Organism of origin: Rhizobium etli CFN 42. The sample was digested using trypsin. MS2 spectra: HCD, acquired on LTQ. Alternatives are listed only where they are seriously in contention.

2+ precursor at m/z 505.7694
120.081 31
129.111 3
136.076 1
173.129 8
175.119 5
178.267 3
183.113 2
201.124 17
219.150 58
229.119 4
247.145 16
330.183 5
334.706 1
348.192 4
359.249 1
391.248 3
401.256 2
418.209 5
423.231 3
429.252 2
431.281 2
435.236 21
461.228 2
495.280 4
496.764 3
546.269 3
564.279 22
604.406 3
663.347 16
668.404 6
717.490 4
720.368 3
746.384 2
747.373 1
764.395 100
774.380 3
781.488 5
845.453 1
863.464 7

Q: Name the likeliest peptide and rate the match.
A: FVTVEPYR
P(correct): 99%

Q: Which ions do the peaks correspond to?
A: 764.395 y6+, 219.150 a2+, 120.081 imm(F), 564.279 y4+, 435.236 y3+, 201.124 internal VT, 663.347 y5+, 247.145 b2+, 173.129 internal VT-CO, 863.464 y7+, 175.119 y1+, 330.183 b3-H2O+, 418.209 y3-NH3+, 348.192 b3+, 229.119 internal VE, 423.231 y7-H2O++, 546.269 y4-H2O+, 496.764 prec-H2O++, 746.384 y6-H2O+, 183.113 internal VT-H2O, 429.252 b4-H2O+, 747.373 y6-NH3+, 136.076 imm(Y), 845.453 y7-H2O+

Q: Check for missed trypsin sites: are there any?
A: No missed cleavages.

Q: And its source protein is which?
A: Probable acetyltransferase protein (RHE_CH03633, Q2K448), residues 22 to 29.